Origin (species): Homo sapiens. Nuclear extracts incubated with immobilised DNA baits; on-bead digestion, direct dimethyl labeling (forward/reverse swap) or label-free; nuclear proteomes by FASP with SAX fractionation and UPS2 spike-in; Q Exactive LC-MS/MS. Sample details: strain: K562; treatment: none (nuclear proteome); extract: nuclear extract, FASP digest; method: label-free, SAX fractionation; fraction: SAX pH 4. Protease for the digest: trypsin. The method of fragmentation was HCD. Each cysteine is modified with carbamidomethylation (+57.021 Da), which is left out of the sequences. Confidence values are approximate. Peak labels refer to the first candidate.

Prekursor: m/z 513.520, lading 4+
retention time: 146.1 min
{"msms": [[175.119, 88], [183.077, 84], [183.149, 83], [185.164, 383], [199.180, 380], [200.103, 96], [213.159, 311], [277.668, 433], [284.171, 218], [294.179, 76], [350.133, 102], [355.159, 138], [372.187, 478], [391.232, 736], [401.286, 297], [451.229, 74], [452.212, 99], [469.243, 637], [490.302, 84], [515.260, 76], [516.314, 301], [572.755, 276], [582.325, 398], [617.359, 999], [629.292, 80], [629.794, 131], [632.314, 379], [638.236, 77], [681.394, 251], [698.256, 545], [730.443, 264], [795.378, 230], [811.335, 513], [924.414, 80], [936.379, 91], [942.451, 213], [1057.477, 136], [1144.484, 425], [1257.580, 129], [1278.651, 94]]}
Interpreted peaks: {"y2": 284.171, "y5": 632.314, "y6": 795.378, "y7": 942.451, "y8": 1057.477, "y9²⁺": 572.755, "y10": 1257.580, "y10²⁺": 629.292, "b3": 372.187, "b4": 469.243, "b5": 582.325, "b6": 681.394, "b3-NH3": 355.159, "b4-H2O": 451.229, "b4-NH3": 452.212, "int. SDF": 350.133}
Peptide: KENPIVLLSDFYYGQHK
Confidence in the match: secure
PTMs: none | Elemental formula: C96H143N23O27 | Matched intensity: 37% | Bonds covered: 11 of 16 | Order not fixed by the main ion series: K1-N3, Y13-Q15, H16-K17